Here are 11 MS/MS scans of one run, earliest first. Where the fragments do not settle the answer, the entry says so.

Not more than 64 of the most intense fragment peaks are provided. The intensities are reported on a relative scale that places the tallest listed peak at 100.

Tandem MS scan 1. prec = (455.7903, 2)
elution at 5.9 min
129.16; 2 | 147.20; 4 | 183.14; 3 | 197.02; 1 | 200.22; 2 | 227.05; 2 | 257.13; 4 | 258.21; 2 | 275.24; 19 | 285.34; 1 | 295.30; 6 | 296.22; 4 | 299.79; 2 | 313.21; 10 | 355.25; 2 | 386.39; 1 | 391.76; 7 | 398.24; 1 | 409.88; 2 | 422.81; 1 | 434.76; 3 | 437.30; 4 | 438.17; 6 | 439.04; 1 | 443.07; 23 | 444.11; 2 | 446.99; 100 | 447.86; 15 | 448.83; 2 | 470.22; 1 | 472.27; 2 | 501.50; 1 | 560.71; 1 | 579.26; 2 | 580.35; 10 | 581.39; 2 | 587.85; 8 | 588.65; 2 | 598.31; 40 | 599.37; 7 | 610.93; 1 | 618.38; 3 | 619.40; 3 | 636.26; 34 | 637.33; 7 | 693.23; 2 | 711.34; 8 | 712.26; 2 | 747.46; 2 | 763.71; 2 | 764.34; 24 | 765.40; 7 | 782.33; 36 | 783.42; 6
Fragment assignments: 147.20 (y1) | 275.24 (y2) | 598.31 (y5) | 711.34 (y6) | 782.33 (y7) | 391.76 (y7++) | 200.22 (b2) | 313.21 (b3) | 636.26 (b6) | 764.34 (b7) | 257.13 (y2-H2O) | 580.35 (y5-H2O) | 693.23 (y6-H2O) | 183.14 (b2-NH3) | 295.30 (b3-H2O) | 618.38 (b6-H2O) | 446.99 (prec-H2O++) | 581.39 (y5-H2O iso1) | 599.37 (y5 iso1) | 637.33 (b6 iso1) | 712.26 (y6 iso1) | 783.42 (y7 iso1)
Assignment: KALPPEKK (prob. 0.90)
PTMs: none
Calculated mass: 909.5648 Da
Protein: Heterogeneous nuclear ribonucleoprotein U (HNRNPU, Q00839)
Position in protein: 675-682

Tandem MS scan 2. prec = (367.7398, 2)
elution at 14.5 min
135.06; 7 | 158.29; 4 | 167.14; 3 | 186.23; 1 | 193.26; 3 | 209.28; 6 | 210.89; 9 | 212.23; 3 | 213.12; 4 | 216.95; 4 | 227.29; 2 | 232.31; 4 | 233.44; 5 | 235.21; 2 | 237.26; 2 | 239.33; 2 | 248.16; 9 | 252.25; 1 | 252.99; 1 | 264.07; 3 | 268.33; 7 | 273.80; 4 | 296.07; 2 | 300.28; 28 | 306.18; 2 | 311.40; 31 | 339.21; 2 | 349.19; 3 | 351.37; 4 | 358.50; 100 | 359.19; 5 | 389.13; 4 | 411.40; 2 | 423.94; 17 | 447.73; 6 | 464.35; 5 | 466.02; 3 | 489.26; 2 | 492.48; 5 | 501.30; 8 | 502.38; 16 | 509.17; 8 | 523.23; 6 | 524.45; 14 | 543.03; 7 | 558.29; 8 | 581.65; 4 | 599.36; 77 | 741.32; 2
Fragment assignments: -
Assignment: unknown

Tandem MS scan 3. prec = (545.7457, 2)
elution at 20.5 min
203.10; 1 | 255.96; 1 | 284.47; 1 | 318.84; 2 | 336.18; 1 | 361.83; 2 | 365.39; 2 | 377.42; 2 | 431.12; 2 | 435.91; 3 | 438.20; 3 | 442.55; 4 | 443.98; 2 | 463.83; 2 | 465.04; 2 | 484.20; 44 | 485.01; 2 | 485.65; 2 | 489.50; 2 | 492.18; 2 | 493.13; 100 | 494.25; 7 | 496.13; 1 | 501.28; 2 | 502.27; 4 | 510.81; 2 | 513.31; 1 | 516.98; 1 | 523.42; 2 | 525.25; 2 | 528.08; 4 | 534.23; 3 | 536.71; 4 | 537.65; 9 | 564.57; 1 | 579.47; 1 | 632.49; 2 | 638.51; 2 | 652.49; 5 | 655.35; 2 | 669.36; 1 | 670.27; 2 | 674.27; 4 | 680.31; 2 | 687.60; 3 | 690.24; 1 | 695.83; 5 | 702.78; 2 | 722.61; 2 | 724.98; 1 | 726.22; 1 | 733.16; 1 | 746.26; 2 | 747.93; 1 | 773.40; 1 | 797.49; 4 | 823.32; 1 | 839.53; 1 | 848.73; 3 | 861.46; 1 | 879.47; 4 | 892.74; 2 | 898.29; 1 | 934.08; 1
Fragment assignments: -
Assignment: unidentified

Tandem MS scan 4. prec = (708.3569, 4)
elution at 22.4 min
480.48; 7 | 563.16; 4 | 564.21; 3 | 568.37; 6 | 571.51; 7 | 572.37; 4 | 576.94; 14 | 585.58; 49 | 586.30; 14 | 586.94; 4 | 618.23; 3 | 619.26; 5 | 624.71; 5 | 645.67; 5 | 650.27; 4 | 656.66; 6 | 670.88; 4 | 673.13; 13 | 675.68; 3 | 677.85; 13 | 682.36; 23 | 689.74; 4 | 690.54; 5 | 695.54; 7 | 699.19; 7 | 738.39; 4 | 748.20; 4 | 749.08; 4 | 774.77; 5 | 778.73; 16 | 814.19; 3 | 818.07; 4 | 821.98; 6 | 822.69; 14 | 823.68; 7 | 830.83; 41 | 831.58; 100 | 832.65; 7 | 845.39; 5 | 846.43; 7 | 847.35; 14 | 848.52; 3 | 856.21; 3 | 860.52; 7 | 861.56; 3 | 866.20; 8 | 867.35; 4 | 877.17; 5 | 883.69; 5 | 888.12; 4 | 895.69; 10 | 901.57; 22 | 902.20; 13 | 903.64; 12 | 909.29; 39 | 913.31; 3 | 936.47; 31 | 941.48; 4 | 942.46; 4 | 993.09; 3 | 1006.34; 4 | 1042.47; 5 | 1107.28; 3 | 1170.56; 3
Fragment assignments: -
Assignment: not identified

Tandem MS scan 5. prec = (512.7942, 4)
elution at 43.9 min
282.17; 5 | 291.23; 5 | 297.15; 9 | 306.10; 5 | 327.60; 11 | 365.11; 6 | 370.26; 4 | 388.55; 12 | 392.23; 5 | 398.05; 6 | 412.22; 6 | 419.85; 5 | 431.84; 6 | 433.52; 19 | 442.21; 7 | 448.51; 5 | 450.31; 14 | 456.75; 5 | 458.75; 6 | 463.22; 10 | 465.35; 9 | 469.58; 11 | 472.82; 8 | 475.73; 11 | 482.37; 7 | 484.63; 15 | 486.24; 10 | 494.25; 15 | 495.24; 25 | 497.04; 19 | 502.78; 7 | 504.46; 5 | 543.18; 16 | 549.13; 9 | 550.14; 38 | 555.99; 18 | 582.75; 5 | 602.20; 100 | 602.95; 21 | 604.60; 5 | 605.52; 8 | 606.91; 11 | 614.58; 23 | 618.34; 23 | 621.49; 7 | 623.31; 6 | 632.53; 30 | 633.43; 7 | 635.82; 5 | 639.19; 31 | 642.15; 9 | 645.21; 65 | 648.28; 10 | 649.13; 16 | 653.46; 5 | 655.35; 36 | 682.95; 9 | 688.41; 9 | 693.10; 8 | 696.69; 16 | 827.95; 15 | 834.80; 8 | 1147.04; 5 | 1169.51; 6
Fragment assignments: -
Assignment: not identified

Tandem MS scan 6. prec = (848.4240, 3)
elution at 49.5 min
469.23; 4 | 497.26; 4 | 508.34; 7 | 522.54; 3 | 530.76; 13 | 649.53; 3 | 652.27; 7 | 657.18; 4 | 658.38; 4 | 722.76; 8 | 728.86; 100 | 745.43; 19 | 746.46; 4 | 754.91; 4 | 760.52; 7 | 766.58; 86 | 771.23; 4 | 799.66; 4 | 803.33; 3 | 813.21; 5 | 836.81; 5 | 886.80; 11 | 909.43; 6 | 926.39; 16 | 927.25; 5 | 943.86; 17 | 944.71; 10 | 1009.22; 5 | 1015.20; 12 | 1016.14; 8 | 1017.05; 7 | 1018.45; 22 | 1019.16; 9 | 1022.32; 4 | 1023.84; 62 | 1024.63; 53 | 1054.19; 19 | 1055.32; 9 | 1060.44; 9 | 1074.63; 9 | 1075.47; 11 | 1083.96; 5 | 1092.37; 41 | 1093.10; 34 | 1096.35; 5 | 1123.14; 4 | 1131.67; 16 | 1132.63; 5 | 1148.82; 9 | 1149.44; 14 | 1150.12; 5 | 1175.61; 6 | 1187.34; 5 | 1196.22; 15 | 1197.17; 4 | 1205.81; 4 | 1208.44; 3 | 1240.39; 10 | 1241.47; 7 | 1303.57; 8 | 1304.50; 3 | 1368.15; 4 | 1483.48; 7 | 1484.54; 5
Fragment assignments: 1023.84 (y11) | 1240.39 (y13) | 649.53 (y14++) | 1303.57 (b12) | 652.27 (b12++) | 1093.10 (b22++) | 1149.44 (b23++) | 508.34 (b4-H2O) | 886.80 (y19-H2O++ or y19-NH3++) | 1241.47 (y13 iso1) | 1304.50 (b12 iso1)
Assignment: GRRREVGLQHGGC[Carbamidomethyl]GTGGGYGDGLAR (prob. 0.25)

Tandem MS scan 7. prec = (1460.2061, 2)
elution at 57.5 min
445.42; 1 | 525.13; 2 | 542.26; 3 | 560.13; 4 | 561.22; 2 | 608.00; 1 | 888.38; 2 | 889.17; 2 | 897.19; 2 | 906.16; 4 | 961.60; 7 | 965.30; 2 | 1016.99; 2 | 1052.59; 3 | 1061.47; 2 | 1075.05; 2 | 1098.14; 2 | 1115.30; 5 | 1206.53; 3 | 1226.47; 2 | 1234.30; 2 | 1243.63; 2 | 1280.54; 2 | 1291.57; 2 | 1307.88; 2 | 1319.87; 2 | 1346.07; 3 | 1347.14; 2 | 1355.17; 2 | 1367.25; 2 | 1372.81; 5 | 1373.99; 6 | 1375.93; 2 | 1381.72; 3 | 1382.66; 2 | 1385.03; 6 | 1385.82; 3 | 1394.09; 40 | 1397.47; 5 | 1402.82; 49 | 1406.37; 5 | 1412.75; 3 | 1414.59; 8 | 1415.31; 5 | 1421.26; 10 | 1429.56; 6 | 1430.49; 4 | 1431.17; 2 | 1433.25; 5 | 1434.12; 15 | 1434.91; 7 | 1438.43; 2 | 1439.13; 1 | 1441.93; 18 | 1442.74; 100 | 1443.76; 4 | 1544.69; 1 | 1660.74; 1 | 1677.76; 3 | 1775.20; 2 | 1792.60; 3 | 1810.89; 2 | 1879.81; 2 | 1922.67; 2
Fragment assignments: -
Assignment: unknown

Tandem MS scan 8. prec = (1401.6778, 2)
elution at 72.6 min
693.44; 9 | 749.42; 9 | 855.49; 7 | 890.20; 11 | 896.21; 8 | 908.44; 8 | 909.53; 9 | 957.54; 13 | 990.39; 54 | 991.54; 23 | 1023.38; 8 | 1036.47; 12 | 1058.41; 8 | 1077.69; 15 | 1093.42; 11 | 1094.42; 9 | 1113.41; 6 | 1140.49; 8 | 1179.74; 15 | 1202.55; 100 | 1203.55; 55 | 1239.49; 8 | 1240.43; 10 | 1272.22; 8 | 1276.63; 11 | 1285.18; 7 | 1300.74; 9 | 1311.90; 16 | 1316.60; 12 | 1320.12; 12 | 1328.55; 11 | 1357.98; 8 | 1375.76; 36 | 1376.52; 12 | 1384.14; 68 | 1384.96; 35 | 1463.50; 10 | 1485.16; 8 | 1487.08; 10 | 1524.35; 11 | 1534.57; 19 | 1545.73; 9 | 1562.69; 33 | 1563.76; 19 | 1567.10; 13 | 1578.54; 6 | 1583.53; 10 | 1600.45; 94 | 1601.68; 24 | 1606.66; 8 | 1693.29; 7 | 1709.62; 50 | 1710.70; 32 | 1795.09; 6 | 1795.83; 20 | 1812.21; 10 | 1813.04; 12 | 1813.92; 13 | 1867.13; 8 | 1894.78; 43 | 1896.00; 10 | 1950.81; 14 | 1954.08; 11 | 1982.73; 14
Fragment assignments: -
Assignment: unassigned

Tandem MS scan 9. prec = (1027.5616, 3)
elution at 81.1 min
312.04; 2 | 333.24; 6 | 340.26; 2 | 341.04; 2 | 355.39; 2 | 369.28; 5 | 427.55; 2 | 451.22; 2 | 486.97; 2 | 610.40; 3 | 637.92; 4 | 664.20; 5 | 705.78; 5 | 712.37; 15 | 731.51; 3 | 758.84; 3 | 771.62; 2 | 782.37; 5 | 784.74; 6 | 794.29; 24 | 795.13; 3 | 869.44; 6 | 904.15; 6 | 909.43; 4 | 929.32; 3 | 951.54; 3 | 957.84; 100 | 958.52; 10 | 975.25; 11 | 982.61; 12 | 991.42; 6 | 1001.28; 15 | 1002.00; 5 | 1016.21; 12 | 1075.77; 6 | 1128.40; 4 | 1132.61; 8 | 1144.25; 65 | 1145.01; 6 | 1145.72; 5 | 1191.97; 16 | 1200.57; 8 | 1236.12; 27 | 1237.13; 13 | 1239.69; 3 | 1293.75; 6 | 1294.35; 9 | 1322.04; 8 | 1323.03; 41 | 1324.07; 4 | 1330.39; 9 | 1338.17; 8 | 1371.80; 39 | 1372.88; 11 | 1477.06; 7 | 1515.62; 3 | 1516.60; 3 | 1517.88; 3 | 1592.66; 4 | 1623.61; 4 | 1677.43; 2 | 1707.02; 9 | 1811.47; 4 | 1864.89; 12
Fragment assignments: -
Assignment: none found

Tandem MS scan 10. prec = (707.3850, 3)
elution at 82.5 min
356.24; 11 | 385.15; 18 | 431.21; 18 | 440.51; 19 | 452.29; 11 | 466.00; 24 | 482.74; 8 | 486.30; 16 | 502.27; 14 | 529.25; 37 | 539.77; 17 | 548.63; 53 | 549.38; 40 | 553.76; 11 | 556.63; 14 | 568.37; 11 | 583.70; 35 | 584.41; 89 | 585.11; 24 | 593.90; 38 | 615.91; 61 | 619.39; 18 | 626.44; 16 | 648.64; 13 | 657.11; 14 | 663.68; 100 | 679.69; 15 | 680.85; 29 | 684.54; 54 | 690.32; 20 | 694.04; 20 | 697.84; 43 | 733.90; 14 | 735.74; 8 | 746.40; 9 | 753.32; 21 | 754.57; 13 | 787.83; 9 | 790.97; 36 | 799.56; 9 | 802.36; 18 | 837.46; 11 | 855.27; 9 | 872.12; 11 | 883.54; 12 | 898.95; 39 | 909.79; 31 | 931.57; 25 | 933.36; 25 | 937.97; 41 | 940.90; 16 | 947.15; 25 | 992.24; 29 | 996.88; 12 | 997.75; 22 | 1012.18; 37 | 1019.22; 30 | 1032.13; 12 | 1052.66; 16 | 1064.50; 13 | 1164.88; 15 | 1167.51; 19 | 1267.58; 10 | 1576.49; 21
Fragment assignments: -
Assignment: not identified

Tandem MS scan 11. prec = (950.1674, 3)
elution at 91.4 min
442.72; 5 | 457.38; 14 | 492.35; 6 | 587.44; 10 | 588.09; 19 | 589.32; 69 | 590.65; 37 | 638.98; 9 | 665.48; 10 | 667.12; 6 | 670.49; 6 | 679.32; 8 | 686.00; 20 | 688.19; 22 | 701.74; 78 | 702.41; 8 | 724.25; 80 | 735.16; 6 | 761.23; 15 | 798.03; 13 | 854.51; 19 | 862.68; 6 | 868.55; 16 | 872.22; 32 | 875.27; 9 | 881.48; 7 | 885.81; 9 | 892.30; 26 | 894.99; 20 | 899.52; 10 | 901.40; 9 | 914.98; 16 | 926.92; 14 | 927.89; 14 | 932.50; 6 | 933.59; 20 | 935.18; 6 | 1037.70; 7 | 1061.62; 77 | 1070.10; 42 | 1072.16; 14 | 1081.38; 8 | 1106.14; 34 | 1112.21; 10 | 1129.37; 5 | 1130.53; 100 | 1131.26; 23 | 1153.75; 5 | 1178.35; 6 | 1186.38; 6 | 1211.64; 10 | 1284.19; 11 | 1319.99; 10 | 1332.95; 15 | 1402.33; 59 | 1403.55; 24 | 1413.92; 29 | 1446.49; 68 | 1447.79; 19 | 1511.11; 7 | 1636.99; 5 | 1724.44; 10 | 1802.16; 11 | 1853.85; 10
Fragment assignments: -
Assignment: not identified

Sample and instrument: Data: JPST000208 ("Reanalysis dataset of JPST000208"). The sample under study is from Homo sapiens. Peptides were produced with trypsin as the protease. Acquired on LTQ Orbitrap Velos. Expect fragment mass errors of up to 0.5 m/z.